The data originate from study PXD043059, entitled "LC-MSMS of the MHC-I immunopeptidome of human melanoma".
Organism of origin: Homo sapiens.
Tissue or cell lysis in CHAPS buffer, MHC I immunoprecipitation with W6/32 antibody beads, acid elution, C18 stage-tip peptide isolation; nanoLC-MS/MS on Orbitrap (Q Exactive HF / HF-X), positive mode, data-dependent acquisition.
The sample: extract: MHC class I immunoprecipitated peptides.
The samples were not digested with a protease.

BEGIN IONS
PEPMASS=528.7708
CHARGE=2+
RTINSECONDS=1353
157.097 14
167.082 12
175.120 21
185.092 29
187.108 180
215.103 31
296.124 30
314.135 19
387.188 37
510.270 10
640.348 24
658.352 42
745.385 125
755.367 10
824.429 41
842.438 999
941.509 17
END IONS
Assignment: DVPSEPKER
Assignment confidence: very strong
Elemental formula: C44H73N13O17
Intensity explained: 96%
Backbone bonds with an ion: 5 of 8
Protein: Sodium/potassium-transporting ATPase subunit beta-1 (ATP1B1, P05026)
Organism: Homo sapiens
Residues whose order the peaks leave open: E5-E8
Fragment matches: 157.097 [internal PS-CO], 167.082 [internal PS-H2O], 175.120 [y1], 185.092 [internal PS], 187.108 [a2], 215.103 [b2], 296.124 [internal PSE-H2O], 314.135 [internal PSE], 640.348 [y5-H2O], 658.352 [y5], 745.385 [y6], 824.429 [y7-H2O], 842.438 [y7], 941.509 [y8]